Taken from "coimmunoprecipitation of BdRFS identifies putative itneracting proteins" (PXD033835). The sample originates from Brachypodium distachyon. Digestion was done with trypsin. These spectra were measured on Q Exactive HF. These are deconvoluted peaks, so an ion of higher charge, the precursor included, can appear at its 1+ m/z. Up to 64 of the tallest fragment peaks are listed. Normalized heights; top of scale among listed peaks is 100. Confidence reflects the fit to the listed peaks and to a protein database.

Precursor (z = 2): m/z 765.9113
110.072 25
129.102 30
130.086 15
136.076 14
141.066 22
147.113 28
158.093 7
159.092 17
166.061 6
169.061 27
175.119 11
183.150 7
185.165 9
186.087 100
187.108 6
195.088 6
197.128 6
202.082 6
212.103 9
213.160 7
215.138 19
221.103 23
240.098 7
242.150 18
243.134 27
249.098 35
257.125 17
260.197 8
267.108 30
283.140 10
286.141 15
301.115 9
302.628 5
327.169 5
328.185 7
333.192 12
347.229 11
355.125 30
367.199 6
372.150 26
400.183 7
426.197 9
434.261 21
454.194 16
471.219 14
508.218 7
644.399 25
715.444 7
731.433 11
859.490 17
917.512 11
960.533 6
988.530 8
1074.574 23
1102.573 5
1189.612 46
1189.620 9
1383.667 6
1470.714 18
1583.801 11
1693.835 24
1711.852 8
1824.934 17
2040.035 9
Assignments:
  175.119 y1
  644.399 y5
  715.444 y6
  917.512 y8
  988.530 y9
  1102.573 y10
  1189.620 y11
  243.134 b2
  158.093 y1-NH3
  215.138 a2
Interpretation: ELVSNASDALDKLR
Probability: 90%
Modifications: none; Formula: C64H111N19O24; Theoretical neutral mass: 1529.8049 Da; Precursor mass error: +2.0 ppm; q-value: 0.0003; Observed mass: 1529.808 Da